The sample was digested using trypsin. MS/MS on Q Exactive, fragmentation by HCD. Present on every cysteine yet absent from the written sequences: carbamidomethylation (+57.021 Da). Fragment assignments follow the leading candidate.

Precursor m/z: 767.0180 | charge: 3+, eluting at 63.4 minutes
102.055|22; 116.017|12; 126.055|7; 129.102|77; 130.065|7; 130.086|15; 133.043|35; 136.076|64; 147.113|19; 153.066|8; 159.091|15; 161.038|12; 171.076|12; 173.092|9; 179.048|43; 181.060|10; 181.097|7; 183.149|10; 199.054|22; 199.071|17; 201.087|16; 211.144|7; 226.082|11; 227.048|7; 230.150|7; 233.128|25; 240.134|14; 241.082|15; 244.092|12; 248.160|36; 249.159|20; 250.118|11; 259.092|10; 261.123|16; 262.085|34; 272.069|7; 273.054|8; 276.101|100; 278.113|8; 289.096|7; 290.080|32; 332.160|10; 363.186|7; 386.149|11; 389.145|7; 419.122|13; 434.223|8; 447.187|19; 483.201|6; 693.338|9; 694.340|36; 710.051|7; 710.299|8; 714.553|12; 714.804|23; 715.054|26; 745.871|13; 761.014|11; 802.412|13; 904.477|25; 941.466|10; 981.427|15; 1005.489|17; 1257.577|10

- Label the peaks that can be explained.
  y1 (147.113), y2 (248.160), y3 (363.186), y4 (434.223), y6 (694.340), y8 (904.477), y13++ (745.871), y14++ (802.412), y17++ (1005.489), b2 (290.080), b3 (419.122), y1-H2O (129.102), y1-NH3 (130.086), y2-H2O (230.150), y3-H2O++ (173.092), b2-H2O (272.069), a1 (133.043), a2 (262.085), prec-H2O+++ (761.014), internal-PYA (332.160), internal-PYAD (447.187), Imm-E (102.055), Imm-Y (136.076)

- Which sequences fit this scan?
  CEENYIAEEEKPLPYADTK, 99%

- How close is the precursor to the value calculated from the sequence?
  From the calculated m/z, 767.0193, an error of -1.7 ppm follows.

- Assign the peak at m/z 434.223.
  That peak, m/z 434.223, is y4: the last 4 residues (ADTK), charge 1+.